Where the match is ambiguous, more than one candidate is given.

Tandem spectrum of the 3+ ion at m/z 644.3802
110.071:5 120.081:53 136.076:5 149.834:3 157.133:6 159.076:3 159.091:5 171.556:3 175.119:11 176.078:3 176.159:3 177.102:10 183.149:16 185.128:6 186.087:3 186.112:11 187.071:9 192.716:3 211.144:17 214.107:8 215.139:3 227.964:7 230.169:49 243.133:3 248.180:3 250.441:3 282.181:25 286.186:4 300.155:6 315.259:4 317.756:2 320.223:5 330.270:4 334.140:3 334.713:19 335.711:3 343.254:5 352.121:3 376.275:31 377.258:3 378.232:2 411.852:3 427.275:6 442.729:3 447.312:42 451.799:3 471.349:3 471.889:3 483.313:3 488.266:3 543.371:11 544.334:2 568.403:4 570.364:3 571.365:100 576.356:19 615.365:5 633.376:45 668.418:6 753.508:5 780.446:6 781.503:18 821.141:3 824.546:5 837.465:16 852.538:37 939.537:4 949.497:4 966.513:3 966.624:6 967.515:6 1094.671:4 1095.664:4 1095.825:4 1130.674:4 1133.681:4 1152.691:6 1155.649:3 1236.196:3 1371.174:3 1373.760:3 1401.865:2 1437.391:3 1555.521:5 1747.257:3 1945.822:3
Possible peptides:
* [TMT6plex]-IK[Succinyl]PLAIEGFGEAK[TMT6plex], probability 0.90
Formula: C84[13C]8H149N17[15N]2O25
Intensity explained: 74%
Backbone bonds with an ion: 12 of 12
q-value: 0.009
Residues the ladder does not order: none
Assignments:
- 120.081: imm(F)
- 157.133: internal LA-CO
- 159.076: internal EG-CO
- 183.149: internal PL-CO
- 185.128: internal LA
- 187.071: internal EG
- 211.144: internal PL
- 215.139: internal IE-CO
- 230.169: whole tag
- 243.133: internal IE
- 282.181: internal PLA
- 286.186: b2^2
- 300.155: internal IEG
- 315.259: a1
- 334.140: internal EGF
- 334.713: b3^2
- 343.254: b1
- 376.275: y1
- 447.312: y2
- 483.313: b6^2
- 543.371: a2
- 571.365: b2
- 576.356: y3
- 615.365: y4-H2O
- 633.376: y4
- 668.418: b3
- 753.508: a4
- 780.446: y5
- 781.503: b4
- 824.546: a5
- 837.465: y6
- 852.538: b5
- 966.513: y7
- 1094.671: b7
- 1133.681: b8-H2O

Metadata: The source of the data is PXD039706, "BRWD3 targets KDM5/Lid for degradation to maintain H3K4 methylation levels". The sample was obtained from Drosophila melanogaster. Experimental condition: material: embryos; time: 18-24 h after egg laying; extract: anti-HA immunoprecipitation; mixed conditions: BRWD3-HA IP and Oregon-R control IP, 3 replicates each. Proteolytic enzyme: trypsin. Mass spectrometer: Orbitrap Fusion. Fragmentation method: HCD.